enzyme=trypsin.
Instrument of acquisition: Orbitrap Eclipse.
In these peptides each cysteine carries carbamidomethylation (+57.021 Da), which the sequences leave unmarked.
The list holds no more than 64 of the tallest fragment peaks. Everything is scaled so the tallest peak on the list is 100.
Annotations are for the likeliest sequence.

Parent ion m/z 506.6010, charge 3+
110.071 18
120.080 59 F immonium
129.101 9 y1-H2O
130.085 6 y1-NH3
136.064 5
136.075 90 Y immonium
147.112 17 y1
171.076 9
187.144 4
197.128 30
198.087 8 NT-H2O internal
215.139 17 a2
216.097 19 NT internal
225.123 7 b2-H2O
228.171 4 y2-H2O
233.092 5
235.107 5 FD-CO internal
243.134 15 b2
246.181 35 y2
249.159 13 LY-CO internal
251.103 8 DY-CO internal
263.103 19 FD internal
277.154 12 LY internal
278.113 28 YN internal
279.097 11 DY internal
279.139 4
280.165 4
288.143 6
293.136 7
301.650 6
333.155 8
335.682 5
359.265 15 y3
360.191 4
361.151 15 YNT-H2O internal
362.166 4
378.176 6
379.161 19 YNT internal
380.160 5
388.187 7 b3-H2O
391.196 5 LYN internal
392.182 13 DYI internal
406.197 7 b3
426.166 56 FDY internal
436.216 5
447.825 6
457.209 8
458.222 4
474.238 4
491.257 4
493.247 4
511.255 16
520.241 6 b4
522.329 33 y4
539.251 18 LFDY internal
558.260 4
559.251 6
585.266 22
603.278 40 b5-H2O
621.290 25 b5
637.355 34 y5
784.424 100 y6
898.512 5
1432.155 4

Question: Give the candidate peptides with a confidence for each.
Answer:
* ELYNTLFDYIVK: 0.99

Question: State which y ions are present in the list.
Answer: y1, y2, y3, y4, y5 and y6.